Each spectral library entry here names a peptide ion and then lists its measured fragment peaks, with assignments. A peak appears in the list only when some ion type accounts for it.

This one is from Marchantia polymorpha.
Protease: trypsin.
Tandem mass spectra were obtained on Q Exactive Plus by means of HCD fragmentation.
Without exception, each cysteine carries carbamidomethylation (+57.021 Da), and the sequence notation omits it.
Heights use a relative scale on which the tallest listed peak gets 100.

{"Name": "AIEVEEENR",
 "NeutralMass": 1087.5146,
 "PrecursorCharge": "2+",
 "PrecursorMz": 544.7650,
 "peakList": [[102.055, 9, "imm. E"], [112.087, 2, "imm. R-NH3"], [157.133, 100, "a(2)"], [158.092, 2, "y(1)-NH3"], [175.119, 14, "y(1)"], [185.128, 50, "b(2)"], [201.123, 10, "internal EV-CO"], [211.107, 5, "internal EV-H2O"], [215.139, 4, "internal IE-CO"], [229.118, 5, "internal EV"], [241.081, 3, "internal EE-H2O"], [243.134, 4, "internal IE"], [259.092, 2, "internal EE"], [272.134, 3, "y(2)-NH3"], [289.162, 12, "y(2)"], [314.171, 17, "b(3)"], [329.643, 3, "y(5)-H2O 2+"], [340.149, 3, "internal EVE-H2O"], [358.161, 2, "internal EVE"], [418.205, 9, "y(3)"], [529.242, 2, "y(4)-H2O"], [547.246, 19, "y(4)"], [658.281, 5, "y(5)-H2O"], [659.265, 2, "y(5)-NH3"], [676.289, 39, "y(5)"], [775.357, 45, "y(6)"], [886.388, 14, "y(7)-H2O"], [887.380, 5, "y(7)-NH3"], [888.387, 5, "y(7)-NH3 M+1"], [904.399, 69, "y(7)"]]}
Assignment confidence: 99%

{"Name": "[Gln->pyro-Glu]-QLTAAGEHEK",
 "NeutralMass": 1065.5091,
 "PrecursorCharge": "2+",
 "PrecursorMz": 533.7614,
 "peakList": [[101.071, 6, "imm. Q"], [101.108, 5, "imm. K"], [102.056, 6, "imm. E"], [110.071, 21, "imm. H"], [115.087, 6, "internal AA-CO"], [129.066, 4, "internal AG"], [129.102, 37, "y(1)-H2O"], [130.086, 13, "y(1)-NH3"], [143.081, 19, "internal AA"], [145.097, 15, "internal TA-CO"], [147.112, 26, "y(1)"], [173.092, 21, "internal TA"], [187.072, 5, "internal GE"], [197.128, 15, "a(2)"], [215.139, 5, "internal LT"], [225.123, 11, "b(2)"], [258.144, 10, "y(2)-H2O"], [267.108, 7, "internal EH"], [276.155, 8, "y(2)"], [298.176, 7, "a(3)"], [308.160, 29, "b(3)-H2O"], [324.132, 7, "internal GEH"], [326.170, 56, "b(3)"], [335.661, 11, "y(6) 2+"], [369.213, 8, "a(4)"], [371.179, 18, "y(7) 2+"], [379.198, 29, "b(4)-H2O"], [395.165, 5, "internal AGEH"], [397.208, 31, "b(4)"], [413.214, 23, "y(3)"], [421.703, 18, "y(8) 2+"], [453.170, 5, "internal GEHE"], [524.757, 21, "parent-H2O 2+"], [599.278, 75, "y(5)"], [670.314, 100, "y(6)"], [741.348, 37, "y(7)"], [842.393, 12, "y(8)"]]}
Assignment confidence: 99%

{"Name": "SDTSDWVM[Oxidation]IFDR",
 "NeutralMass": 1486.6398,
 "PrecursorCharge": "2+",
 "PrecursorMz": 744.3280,
 "peakList": [[120.081, 75, "imm. F"], [159.091, 36, "imm. W"], [161.092, 12, "internal TS-CO"], [171.076, 24, "internal TS-H2O"], [175.071, 21, "a(2)"], [175.119, 83, "y(1)"], [189.087, 17, "internal TS"], [199.071, 8, "internal DT-H2O"], [203.066, 70, "b(2)"], [217.082, 11, "internal DT"], [233.164, 54, "internal IF-CO"], [261.159, 27, "internal IF"], [286.103, 48, "b(3)-H2O"], [290.145, 45, "y(2)"], [302.112, 9, "internal DW"], [304.113, 61, "b(3)"], [373.135, 28, "b(4)-H2O"], [389.145, 13, "internal SDW"], [437.213, 72, "y(3)"], [488.160, 34, "b(5)-H2O"], [491.746, 14, "y(7) 2+"], [506.173, 16, "b(5)"], [550.296, 43, "y(4)"], [633.336, 47, "y(5)-CH4SO"], [664.258, 11, "a(6)"], [674.240, 14, "b(6)-H2O"], [692.251, 9, "b(6)"], [697.332, 99, "y(5)"], [732.402, 66, "y(6)-CH4SO"], [791.322, 9, "b(7)"], [796.400, 100, "y(6)"], [918.478, 47, "y(7)-CH4SO"], [982.482, 77, "y(7)"], [1033.506, 51, "y(8)-CH4SO"], [1097.505, 53, "y(8)"], [1120.538, 29, "y(9)-CH4SO"], [1166.533, 7, "y(9)-H2O"], [1184.536, 50, "y(9)"], [1221.595, 10, "y(10)-CH4SO"], [1285.578, 14, "y(10)"]]}
Assignment confidence: 99%

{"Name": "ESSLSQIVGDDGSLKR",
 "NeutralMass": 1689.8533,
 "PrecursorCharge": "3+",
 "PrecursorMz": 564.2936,
 "peakList": [[101.071, 10, "imm. Q"], [102.055, 28, "a(1)"], [175.118, 37, "y(1)"], [189.086, 14, "a(2)"], [199.071, 20, "b(2)-H2O"], [217.080, 10, "b(2)"], [286.102, 19, "b(3)-H2O"], [311.170, 9, "internal LSQ-H2O"], [329.181, 33, "internal LSQ"], [338.192, 7, "y(6) 2+"], [395.708, 8, "y(7) 2+"], [399.185, 17, "b(4)-H2O"], [415.215, 12, "y(8)-H2O 2+"], [424.215, 44, "y(8) 2+"], [473.749, 55, "y(9) 2+"], [486.219, 12, "b(5)-H2O"], [530.291, 25, "y(10) 2+"], [560.350, 25, "y(5)"], [585.315, 24, "y(11)-H2O 2+"], [585.807, 31, "y(11)-NH3 2+"], [594.325, 15, "y(11) 2+"], [637.836, 50, "y(12) 2+"], [675.373, 26, "y(6)"], [694.376, 8, "y(13) 2+"], [727.357, 7, "b(7)-H2O"], [737.896, 10, "y(14) 2+"], [790.402, 13, "y(7)"], [847.424, 100, "y(8)"], [946.493, 68, "y(9)"], [1059.572, 19, "y(10)"]]}
Assignment confidence: 99%